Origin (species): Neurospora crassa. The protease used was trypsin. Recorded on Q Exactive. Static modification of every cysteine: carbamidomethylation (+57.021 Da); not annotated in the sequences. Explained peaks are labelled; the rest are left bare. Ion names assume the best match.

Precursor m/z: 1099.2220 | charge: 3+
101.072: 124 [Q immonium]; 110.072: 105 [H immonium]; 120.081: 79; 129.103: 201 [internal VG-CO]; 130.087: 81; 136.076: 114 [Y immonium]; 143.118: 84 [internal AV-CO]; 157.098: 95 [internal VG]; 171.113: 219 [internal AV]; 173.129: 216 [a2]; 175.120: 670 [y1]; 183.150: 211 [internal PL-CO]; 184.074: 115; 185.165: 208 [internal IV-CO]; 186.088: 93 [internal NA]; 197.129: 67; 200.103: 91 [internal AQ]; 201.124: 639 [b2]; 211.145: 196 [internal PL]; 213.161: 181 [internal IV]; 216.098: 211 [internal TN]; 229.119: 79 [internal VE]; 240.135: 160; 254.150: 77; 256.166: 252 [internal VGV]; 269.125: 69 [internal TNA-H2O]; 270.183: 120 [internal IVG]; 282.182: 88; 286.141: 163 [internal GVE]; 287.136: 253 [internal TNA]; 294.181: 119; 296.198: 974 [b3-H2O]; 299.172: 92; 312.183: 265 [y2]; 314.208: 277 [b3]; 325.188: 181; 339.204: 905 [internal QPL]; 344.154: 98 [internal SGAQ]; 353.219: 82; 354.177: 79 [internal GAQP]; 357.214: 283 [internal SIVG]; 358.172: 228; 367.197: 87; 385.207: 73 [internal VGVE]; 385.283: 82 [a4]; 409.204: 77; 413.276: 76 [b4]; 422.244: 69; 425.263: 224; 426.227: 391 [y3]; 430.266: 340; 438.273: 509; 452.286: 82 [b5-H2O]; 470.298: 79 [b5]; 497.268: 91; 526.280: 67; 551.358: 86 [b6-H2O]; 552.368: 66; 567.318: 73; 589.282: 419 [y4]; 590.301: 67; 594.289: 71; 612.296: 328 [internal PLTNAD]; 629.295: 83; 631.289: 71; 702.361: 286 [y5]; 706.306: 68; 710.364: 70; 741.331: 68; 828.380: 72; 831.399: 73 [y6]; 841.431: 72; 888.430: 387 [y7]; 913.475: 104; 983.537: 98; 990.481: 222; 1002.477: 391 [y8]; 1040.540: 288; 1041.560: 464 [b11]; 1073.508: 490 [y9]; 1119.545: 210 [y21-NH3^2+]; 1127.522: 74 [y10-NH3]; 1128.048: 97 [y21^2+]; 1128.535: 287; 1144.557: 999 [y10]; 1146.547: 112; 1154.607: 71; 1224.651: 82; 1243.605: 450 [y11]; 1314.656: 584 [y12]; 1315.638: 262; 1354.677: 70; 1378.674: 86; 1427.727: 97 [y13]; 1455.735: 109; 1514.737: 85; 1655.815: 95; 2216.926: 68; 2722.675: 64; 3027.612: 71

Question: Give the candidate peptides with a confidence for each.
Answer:
  LSIVGVESGAQPLTNADESIAVAANGEIYNHR | 99%

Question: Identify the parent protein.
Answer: asparagine synthase (glutamine-hydrolyzing) (NCU04303, Q1K728), residues 50 to 81.

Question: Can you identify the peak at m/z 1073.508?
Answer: m/z 1073.508 is assigned as y9, that is, the last 9 residues (ANGEIYNHR), charge 1+.